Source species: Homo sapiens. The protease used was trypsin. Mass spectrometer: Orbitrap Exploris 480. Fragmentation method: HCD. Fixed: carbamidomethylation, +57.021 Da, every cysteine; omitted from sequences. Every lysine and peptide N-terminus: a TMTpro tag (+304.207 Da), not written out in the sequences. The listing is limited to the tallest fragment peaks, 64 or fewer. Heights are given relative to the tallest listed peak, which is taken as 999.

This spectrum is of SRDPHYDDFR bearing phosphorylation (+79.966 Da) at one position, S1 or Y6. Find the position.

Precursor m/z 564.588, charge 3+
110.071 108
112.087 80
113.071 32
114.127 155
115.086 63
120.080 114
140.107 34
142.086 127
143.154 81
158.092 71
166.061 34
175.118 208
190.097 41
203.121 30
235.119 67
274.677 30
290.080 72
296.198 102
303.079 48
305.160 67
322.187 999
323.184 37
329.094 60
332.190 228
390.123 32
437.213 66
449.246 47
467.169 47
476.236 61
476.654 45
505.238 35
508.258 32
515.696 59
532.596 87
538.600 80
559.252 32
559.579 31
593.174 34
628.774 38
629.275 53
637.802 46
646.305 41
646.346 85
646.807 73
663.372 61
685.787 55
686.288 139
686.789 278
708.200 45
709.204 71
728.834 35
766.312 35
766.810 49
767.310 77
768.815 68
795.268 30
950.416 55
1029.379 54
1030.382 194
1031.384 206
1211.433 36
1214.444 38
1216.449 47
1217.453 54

Fits Y6, not S1: b3^2+ at 332.190, b3 at 663.372 and y7 at 1029.379. Site: Y6. Peptide: SRDPHY(ph)DDFR.

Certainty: high
What each peak is:
322.187	y2
332.190	b3^2+
175.118	y1
120.080	imm(F)
110.071	imm(H)
646.346	b3-NH3
112.087	imm(R-NH3)
158.092	y1-NH3
235.119	internal-PH
305.160	y2-NH3
437.213	y3
663.372	b3
685.787	b8^2+
1029.379	y7
449.246	b5^2+
708.200	internal-PHY(ph)DD
323.184	b3-H2O^2+
593.174	internal-DPHY(ph)
795.268	y5
274.677	b2^2+